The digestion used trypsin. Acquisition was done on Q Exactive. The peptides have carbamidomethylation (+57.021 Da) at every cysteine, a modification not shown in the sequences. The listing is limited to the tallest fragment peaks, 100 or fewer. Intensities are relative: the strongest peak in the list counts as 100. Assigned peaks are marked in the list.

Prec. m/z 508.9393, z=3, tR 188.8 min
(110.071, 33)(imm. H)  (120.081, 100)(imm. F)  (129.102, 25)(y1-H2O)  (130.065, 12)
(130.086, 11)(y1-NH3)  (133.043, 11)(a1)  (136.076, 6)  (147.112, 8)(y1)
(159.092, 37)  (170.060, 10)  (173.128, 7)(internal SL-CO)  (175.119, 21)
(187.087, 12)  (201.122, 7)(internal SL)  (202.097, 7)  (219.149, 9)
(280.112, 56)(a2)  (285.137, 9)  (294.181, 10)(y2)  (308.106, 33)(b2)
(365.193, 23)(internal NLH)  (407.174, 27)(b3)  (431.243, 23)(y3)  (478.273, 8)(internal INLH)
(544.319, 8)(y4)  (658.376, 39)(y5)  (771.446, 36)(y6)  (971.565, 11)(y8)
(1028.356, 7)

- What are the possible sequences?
  CFVFSLINLHFK (confidence 99%)

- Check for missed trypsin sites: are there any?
  Missed cleavages: none.